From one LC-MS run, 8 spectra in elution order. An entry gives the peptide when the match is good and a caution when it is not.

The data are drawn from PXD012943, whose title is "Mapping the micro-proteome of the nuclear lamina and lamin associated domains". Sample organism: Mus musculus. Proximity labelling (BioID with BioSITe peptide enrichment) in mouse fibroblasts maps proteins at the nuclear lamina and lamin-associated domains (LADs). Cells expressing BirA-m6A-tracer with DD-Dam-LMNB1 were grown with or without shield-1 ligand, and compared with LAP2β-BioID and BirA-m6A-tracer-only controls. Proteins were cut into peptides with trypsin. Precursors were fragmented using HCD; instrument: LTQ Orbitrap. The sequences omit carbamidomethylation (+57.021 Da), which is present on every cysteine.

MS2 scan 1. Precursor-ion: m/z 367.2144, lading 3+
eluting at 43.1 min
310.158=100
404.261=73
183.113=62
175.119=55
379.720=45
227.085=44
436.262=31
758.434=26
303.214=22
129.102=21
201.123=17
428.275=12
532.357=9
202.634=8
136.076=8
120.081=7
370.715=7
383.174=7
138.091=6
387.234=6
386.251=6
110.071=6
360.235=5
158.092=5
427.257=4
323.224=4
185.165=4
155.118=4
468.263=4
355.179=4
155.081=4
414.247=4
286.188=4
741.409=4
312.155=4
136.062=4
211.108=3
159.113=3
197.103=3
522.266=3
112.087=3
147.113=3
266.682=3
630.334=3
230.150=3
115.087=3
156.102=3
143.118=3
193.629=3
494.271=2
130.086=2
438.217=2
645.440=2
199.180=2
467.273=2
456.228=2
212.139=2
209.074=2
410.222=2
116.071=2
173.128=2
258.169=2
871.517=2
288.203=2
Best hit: EVLK[Biotin]TKR
Reliability: fairly confident
Precursor mass error: -0.5 ppm | Intensity explained: 48% | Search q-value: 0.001
Fragment annotation: {"175.119": "y1", "303.214": "y2", "404.261": "y3", "202.634": "y3^2", "758.434": "y4", "379.720": "y4^2", "871.517": "y5", "436.262": "y5^2", "158.092": "y1-NH3", "286.188": "y2-NH3", "386.251": "y3-H2O", "387.234": "y3-NH3", "193.629": "y3-H2O^2", "741.409": "y4-NH3", "370.715": "y4-H2O^2", "427.257": "y5-H2O^2", "211.108": "b2-H2O", "201.123": "a2", "212.139": "internal TK-H2O", "230.150": "internal TK", "438.217": "internal K[Biotin]T-H2O", "456.228": "internal K[Biotin]T", "468.263": "internal LK[Biotin]", "112.087": "R-NH3 immonium"}

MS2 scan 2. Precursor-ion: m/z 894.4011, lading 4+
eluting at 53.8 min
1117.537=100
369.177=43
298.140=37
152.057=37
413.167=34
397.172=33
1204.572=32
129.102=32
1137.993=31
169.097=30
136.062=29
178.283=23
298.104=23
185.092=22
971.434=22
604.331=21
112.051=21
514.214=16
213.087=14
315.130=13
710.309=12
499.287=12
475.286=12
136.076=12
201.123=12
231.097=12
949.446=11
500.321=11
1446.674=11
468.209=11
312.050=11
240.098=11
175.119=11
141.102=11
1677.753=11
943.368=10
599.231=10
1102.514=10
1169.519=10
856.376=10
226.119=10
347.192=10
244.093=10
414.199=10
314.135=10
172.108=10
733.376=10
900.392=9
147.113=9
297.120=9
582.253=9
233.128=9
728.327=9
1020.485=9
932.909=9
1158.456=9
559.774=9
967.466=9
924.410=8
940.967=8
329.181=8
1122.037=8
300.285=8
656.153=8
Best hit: QADVADQQTTELPAEN[Deamidated]GETENQSPASEEEKEAK
Reliability: leaning
Alternatives: QADVADQQTTELPAENGETEN[Deamidated]QSPASEEEKEAK, doubtful
Positional isomers that this scan does not fully resolve.
Fragment annotation (top candidate): {"147.113": "y1", "347.192": "y3", "475.286": "y4", "604.331": "y5", "733.376": "y6", "949.446": "y8", "1020.485": "y9", "1117.537": "y10", "1204.572": "y11", "1446.674": "y13", "1137.993": "y21^2", "315.130": "b3", "414.199": "b4", "728.327": "b7", "856.376": "b8", "129.102": "y1-H2O", "201.123": "y2-NH3", "329.181": "y3-H2O", "297.120": "b3-H2O", "298.104": "b3-NH3", "397.172": "b4-NH3", "468.209": "b5-NH3", "582.253": "b6-H2O", "710.309": "b7-H2O", "1169.519": "b11-H2O", "172.108": "a2", "141.102": "internal PA-CO", "169.097": "internal PA", "185.092": "internal SP", "213.087": "internal TE-H2O", "231.097": "internal TE", "244.093": "internal DQ", "298.140": "internal PAE", "413.167": "internal PAEN[Deamidated]", "514.214": "internal PASEE", "599.231": "internal PAEN[Deamidated]GE"}

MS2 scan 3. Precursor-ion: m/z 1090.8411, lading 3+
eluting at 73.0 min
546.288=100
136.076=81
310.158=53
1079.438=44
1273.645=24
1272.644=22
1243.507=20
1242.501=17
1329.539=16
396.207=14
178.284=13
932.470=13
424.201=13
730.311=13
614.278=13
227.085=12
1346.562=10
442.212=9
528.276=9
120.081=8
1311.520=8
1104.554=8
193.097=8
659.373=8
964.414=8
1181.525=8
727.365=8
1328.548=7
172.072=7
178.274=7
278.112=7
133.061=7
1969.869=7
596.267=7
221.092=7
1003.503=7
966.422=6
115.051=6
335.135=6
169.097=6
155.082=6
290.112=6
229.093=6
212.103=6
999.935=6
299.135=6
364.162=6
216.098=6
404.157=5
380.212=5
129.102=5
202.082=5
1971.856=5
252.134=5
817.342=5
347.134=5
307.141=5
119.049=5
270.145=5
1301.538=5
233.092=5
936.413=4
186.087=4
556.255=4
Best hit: SQNREDSFDYSK[Biotin]SNLPATAGSEIPGGSTK with an M+1 precursor
Reliability: tentative
Fragment annotation: {"546.288": "y6", "659.373": "y7", "932.470": "y10", "1003.503": "y11", "1104.554": "y12", "1272.644": "y14", "216.098": "b2", "730.311": "b6", "817.342": "b7", "964.414": "b8", "1079.438": "b9", "1242.501": "b10", "1329.539": "b11", "129.102": "y1-H2O", "528.276": "y6-H2O", "1311.520": "b11-H2O", "936.413": "a8", "1301.538": "a11", "115.051": "internal GG", "155.082": "internal PG", "169.097": "internal PA", "202.082": "internal SN", "212.103": "internal PGG", "252.134": "internal PAT-H2O", "270.145": "internal PAT", "299.135": "internal PGGS", "424.201": "internal SK[Biotin]-H2O", "442.212": "internal SK[Biotin]", "556.255": "internal K[Biotin]SN", "120.081": "F immonium", "136.076": "Y immonium", "1243.507": "b10+i", "1273.645": "y14+i"}

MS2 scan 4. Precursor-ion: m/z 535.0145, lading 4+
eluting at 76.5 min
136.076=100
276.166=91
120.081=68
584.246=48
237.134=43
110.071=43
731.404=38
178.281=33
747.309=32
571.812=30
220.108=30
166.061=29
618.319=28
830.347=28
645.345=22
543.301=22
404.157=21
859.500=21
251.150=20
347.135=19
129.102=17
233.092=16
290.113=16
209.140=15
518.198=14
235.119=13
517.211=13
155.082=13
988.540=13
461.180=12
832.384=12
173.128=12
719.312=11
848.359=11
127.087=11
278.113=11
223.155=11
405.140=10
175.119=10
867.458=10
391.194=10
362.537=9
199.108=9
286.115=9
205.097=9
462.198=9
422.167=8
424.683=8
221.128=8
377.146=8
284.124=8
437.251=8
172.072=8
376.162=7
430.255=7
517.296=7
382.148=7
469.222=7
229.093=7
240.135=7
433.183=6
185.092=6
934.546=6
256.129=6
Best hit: HLW[Dioxidation]DYTFGPEKLNIDTR
Reliability: fairly confident
Precursor mass error: +0.6 ppm | Intensity explained: 61% | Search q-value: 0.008
Fragment annotation: {"175.119": "y1", "276.166": "y2", "391.194": "y3", "618.319": "y5", "731.404": "y6", "859.500": "y7", "430.255": "y7^2", "988.540": "y8", "543.301": "y9^2", "362.537": "y9^3", "571.812": "y10^2", "645.345": "y11^2", "251.150": "b2", "469.222": "b3", "584.246": "b4", "747.309": "b5", "848.359": "b6", "424.683": "b6^2", "830.347": "b6-H2O", "223.155": "a2", "719.312": "a5", "127.087": "internal GP-CO", "155.082": "internal GP", "205.097": "internal FG", "284.124": "internal GPE", "110.071": "H immonium", "120.081": "F immonium", "136.076": "Y immonium"}

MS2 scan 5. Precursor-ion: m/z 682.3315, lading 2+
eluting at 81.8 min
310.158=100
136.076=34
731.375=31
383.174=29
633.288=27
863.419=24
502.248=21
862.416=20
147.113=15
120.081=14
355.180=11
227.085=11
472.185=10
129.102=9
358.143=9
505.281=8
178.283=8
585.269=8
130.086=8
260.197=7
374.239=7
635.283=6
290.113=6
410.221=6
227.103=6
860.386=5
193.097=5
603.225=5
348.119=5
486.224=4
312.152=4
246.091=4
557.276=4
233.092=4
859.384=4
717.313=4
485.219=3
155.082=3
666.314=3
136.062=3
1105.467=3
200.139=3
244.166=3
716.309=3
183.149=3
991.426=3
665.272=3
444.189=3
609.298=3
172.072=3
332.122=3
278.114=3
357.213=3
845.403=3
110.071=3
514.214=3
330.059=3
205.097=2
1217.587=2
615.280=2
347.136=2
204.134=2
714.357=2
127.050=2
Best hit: FK[Biotin]MPEMNIK
Reliability: fairly confident
Precursor mass error: -1.0 ppm | Intensity explained: 37% | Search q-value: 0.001
Fragment annotation: {"147.113": "y1", "260.197": "y2", "374.239": "y3", "505.281": "y4", "731.375": "y6", "862.416": "y7", "502.248": "b2", "633.288": "b3", "859.384": "b5", "129.102": "y1-H2O", "130.086": "y1-NH3", "357.213": "y3-NH3", "485.219": "b2-NH3", "615.280": "b3-H2O", "358.143": "internal MPE", "472.185": "internal PEMN", "585.269": "internal PEMNI", "120.081": "F immonium"}

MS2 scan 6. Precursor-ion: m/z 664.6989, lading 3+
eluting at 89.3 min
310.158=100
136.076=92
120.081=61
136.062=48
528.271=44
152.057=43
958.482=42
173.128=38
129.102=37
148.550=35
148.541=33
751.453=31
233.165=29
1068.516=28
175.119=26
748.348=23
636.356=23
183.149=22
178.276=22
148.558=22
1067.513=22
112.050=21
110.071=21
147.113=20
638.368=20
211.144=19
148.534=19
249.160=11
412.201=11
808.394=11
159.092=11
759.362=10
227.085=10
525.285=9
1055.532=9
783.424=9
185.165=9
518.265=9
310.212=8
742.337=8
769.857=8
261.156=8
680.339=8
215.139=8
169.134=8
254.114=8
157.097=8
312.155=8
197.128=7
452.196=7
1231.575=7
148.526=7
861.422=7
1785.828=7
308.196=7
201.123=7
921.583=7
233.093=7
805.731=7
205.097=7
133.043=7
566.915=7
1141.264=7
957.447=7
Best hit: K[Biotin]GLILVSPPITEEQNK
Reliability: fairly confident
Precursor mass error: -0.6 ppm | Intensity explained: 21% | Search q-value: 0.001
Fragment annotation: {"147.113": "y1", "261.156": "y2", "748.348": "y6", "861.422": "y7", "958.482": "y8", "1055.532": "y9", "528.271": "y9^2", "412.201": "b2", "525.285": "b3", "638.368": "b4", "751.453": "b5", "129.102": "y1-H2O"}

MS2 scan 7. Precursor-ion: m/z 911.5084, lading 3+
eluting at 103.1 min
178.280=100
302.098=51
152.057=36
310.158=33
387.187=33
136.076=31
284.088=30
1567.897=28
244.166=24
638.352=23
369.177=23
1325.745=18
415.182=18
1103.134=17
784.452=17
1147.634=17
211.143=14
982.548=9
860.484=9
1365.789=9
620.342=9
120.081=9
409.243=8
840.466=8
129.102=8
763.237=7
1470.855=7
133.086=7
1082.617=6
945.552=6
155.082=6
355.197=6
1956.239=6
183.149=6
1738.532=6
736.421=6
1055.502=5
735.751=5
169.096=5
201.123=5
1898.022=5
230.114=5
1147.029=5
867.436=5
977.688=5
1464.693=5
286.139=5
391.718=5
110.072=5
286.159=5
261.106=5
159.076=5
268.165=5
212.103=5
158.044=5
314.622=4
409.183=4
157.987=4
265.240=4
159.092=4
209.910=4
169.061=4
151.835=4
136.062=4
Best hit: EGDIIPPLTGATPPLIGHLK[Biotin]LEPK
Reliability: tentative
Fragment annotation: {"244.166": "y2", "840.466": "y5", "1147.634": "y8", "1470.855": "y11", "1567.897": "y12", "784.452": "y12^2", "1898.022": "y16", "1103.134": "y19^2", "302.098": "b3", "415.182": "b4", "129.102": "y1-H2O", "355.197": "y3-H2O", "169.061": "b2-H2O", "284.088": "b3-H2O", "159.076": "a2", "387.187": "a4", "212.103": "internal TGA-H2O", "230.114": "internal TGA", "286.139": "internal GDI", "409.243": "internal PPLT", "110.072": "H immonium"}

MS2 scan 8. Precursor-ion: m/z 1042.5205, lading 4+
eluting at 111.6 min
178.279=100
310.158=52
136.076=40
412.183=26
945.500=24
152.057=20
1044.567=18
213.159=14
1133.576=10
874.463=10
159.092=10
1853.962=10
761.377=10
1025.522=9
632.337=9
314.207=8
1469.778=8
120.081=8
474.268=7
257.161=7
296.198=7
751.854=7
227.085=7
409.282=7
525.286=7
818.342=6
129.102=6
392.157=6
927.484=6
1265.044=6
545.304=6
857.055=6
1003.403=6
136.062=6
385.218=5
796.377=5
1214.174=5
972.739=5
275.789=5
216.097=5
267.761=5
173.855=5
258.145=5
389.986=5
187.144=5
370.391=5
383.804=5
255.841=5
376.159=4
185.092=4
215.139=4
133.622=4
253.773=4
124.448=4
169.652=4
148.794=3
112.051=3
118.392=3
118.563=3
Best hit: IVTISDPNNAGCSATMVAVPAGADPSTVAK[Biotin]VAIESAAQQK with an M+1 precursor
Reliability: tentative
Fragment annotation: {"474.268": "y4", "545.304": "y5", "632.337": "y6", "761.377": "y7", "874.463": "y8", "945.500": "y9", "1044.567": "y10", "1469.778": "y12", "1853.962": "y16", "927.484": "y16^2", "213.159": "b2", "314.207": "b3", "1025.522": "b10", "129.102": "y1-H2O", "257.161": "y2-H2O", "258.145": "y2-NH3", "385.218": "y3-H2O", "296.198": "b3-H2O", "409.282": "b4-H2O", "412.183": "internal PAGAD", "525.286": "internal VAK[Biotin]"}